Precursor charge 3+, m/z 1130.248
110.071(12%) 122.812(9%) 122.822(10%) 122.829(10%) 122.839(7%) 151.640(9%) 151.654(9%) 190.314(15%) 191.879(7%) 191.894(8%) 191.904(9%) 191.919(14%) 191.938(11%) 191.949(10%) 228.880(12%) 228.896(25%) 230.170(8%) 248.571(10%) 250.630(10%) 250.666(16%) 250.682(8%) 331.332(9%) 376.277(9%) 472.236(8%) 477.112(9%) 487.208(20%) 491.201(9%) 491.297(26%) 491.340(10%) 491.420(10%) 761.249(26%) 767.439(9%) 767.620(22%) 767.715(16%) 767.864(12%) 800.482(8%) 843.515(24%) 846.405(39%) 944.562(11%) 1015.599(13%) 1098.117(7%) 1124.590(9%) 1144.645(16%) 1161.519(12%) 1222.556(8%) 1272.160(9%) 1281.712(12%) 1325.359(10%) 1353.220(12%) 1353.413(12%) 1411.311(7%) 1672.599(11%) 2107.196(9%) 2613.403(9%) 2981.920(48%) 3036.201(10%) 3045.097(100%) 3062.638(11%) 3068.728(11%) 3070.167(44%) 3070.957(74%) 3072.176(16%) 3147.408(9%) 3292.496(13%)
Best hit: [TMT6plex]-SDELGDPFMNEAQIFALHEATPEQLK[TMT6plex] - high, 90%
Mods: a TMT 6/10/11-plex tag on the N-terminus and a TMT 6/10/11-plex tag on K26; Formula: C145[13C]8H236N34[15N]2O48S; Theoretical neutral mass: 3387.7063 Da; Intensity explained: 15%; Bond coverage: 7 of 25; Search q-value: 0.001; Source protein: Phosphoribosylaminoimidazole-succinocarboxamide synthase (purC, A0A0D6UCX2); Residues: 125-150; Protein's organism: Lacticaseibacillus rhamnosus; Neutral mass: 3387.722 Da
Ion assignments:
110.071(12%)(imm. H) 122.812(9%)(n/a) 122.822(10%)(n/a) 122.829(10%)(n/a) 122.839(7%)(n/a) 151.640(9%)(n/a) 151.654(9%)(n/a) 190.314(15%)(n/a) 191.879(7%)(n/a) 191.894(8%)(n/a) 191.904(9%)(n/a) 191.919(14%)(n/a) 191.938(11%)(n/a) 191.949(10%)(n/a) 228.880(12%)(n/a) 228.896(25%)(n/a) 230.170(8%)(tag ion) 248.571(10%)(n/a) 250.630(10%)(n/a) 250.666(16%)(n/a) 250.682(8%)(n/a) 331.332(9%)(n/a) 376.277(9%)(y1) 472.236(8%)(n/a) 477.112(9%)(n/a) 487.208(20%)(n/a) 491.201(9%)(n/a) 491.297(26%)(n/a) 491.340(10%)(n/a) 491.420(10%)(n/a) 761.249(26%)(n/a) 767.439(9%)(n/a) 767.620(22%)(n/a) 767.715(16%)(n/a) 767.864(12%)(n/a) 800.482(8%)(n/a) 843.515(24%)(y5) 846.405(39%)(b6) 944.562(11%)(y6) 1015.599(13%)(y7) 1098.117(7%)(n/a) 1124.590(9%)(n/a) 1144.645(16%)(y8) 1161.519(12%)(n/a) 1222.556(8%)(n/a) 1272.160(9%)(y20++) 1281.712(12%)(y9) 1325.359(10%)(n/a) 1353.220(12%)(n/a) 1353.413(12%)(n/a) 1411.311(7%)(n/a) 1672.599(11%)(n/a) 2107.196(9%)(n/a) 2613.403(9%)(n/a) 2981.920(48%)(n/a) 3036.201(10%)(n/a) 3045.097(100%)(n/a) 3062.638(11%)(n/a) 3068.728(11%)(n/a) 3070.167(44%)(n/a) 3070.957(74%)(n/a) 3072.176(16%)(n/a) 3147.408(9%)(n/a) 3292.496(13%)(n/a)

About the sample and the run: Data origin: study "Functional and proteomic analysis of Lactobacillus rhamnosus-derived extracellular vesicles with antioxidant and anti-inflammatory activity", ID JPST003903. Sample from Lacticaseibacillus rhamnosus. Recorded for this sample: strain: BS-Pro-8 (KCTC 15876BP); material: bacterial vesicles (extracellular vesicles and cell-derived vesicles, pooled); method: TMT 6-plex, nano-LC C18, Orbitrap Exploris 480; tmt channels: extracellular vesicles and cell-derived vesicles. Proteolysis was carried out with trypsin. The experiment used HCD for fragmentation.